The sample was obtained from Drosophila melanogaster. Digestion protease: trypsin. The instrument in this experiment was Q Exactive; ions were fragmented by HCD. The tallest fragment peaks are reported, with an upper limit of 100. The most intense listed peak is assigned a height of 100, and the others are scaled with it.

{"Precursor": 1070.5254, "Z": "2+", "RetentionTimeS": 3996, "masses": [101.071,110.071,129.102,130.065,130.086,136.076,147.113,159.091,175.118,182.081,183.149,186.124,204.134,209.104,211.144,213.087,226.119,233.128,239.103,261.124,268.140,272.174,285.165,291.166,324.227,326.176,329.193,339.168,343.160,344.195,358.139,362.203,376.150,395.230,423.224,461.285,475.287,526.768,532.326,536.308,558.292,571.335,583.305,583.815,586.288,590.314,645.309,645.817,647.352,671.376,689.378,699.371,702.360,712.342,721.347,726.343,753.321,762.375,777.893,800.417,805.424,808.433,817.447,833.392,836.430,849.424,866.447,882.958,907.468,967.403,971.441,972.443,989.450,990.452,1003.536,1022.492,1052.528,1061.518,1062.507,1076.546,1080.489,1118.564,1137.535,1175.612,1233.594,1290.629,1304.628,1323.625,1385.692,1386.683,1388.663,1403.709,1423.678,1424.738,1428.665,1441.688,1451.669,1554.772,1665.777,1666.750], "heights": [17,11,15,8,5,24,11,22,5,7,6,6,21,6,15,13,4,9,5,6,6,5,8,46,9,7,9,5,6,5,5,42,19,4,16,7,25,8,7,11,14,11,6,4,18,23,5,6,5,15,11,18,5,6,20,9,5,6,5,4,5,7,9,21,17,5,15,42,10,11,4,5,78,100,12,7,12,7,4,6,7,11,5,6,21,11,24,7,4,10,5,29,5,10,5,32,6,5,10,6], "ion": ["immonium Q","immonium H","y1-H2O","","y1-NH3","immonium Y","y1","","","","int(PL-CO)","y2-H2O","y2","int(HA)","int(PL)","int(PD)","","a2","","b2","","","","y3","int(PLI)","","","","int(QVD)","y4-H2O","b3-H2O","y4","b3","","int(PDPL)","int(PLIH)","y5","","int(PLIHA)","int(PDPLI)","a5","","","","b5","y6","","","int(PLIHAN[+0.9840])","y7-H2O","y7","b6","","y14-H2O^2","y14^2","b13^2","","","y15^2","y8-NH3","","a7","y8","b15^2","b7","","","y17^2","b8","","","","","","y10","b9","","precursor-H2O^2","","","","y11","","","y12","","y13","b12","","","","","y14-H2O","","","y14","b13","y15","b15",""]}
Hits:
1. YPDPLIHAN[+0.9840]DSVQVDIASGK (very likely)
Modified residues: deamidation on N9
Elemental formula: C94H146N24O33
Bonds covered: 16 of 19
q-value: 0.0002
Protein: Small ribosomal subunit protein eS4 (RpS4, P41042)
Location: 149-168
Protein's organism: Drosophila melanogaster
Neutral mass: 2139.036 Da